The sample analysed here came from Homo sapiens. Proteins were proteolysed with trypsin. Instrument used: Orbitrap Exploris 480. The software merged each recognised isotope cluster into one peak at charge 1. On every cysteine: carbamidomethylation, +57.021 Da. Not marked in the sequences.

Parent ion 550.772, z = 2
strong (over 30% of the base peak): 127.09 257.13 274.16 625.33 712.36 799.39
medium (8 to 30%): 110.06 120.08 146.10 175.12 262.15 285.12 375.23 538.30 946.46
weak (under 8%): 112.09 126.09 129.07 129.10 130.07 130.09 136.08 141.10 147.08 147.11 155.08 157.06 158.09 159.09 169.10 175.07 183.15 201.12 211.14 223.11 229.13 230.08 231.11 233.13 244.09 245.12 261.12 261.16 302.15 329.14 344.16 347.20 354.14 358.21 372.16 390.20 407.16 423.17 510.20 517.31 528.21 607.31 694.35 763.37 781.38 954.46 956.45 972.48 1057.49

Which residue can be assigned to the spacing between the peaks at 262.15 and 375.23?
Difference 113.08, in line with leucine or isoleucine (L/I) (residue mass 113.08).

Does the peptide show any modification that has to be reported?
Yes, record an acetaldehyde adduct on the N-terminus.

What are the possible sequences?
(+26.02)-QFSSSYLSR
Probability: 0.85

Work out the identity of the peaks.
799.39 [y7] | 712.36 [y6] | 625.33 [y5] | 274.16 [a2] | 127.09 [a1] | 538.30 [y4] | 375.23 [y3] | 175.12 [y1] | 262.15 [y2] | 120.08 [imm F] | 285.12 [b2-NH3] | 946.46 [y8] | 302.15 [b2] | 781.38 [y7-H2O] | 136.08 [imm Y] | 372.16 [b3-NH3] | 147.08 [internal SS-CO] | 694.35 [y6-H2O] | 245.12 [y2-NH3] | 155.08 [b1] | 175.07 [internal SS] | 157.06 [internal SS-H2O] | 607.31 [y5-H2O] | 358.21 [y3-NH3] | 158.09 [y1-NH3] | 201.12 [internal LS] | 112.09 [imm R-NH3]

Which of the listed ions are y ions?
y1, y2, y3, y4, y5, y6, y7 and y8.

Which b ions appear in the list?
b1 and b2.

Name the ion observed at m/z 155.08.
m/z 155.08 corresponds to b1, i.e. the first residue (Q), charge 1+.